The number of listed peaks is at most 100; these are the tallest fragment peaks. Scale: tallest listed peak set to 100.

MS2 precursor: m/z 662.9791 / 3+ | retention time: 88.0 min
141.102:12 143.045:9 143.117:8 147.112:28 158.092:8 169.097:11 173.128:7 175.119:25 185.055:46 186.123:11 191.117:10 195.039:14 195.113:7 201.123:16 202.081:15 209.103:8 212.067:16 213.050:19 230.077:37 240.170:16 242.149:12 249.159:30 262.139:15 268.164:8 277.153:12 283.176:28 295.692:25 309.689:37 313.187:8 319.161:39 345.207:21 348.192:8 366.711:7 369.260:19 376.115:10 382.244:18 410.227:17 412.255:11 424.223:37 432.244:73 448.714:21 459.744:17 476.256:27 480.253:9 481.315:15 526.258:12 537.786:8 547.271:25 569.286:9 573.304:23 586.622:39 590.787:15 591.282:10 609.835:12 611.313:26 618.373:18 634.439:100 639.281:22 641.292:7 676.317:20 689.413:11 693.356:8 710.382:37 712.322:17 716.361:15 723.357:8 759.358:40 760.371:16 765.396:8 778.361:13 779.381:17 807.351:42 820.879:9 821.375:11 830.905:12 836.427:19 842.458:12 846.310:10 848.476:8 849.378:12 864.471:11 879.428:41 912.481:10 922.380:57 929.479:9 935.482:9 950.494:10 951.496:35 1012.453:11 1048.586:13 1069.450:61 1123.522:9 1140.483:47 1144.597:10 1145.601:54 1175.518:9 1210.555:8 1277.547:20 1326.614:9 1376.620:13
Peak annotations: y4 at 432.244, y9 at 1069.450, y8 at 922.380, y10 at 1140.483, y7 at 807.351, y15++ at 879.428, y15+++ at 586.622, y3 at 319.161, b7++ at 424.223, b6 at 710.382, b2 at 230.077, y1 at 147.112, b5 at 611.313, y5 at 547.271, y11++ at 639.281, y6 at 676.317, y11 at 1277.547, b2-NH3 at 213.050, int(PK[Carbamidomethyl]V) at 382.244, int(PK[Carbamidomethyl]VVH) at 618.373, b12-NH3++ at 712.322, b8++ at 459.744, b2-H2O at 212.067, a2 at 202.081, b10++ at 590.787, int(PK[Carbamidomethyl]VV) at 481.315, y2 at 262.139, y12 at 1376.620, y14++ at 830.905, int(PK[Carbamidomethyl]VVHA) at 689.413, int(DME) at 376.115, b6-NH3 at 693.356
Ranked matches:
  DNPK[Carbamidomethyl]VVHAFDMEDLGDK, probability 75%
Observed mass: 1985.915 Da

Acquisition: Sample organism: Mus musculus. Recorded for this sample: genotype: wild type. Proteolysis: trypsin. Acquisition: HCD on Q Exactive Plus.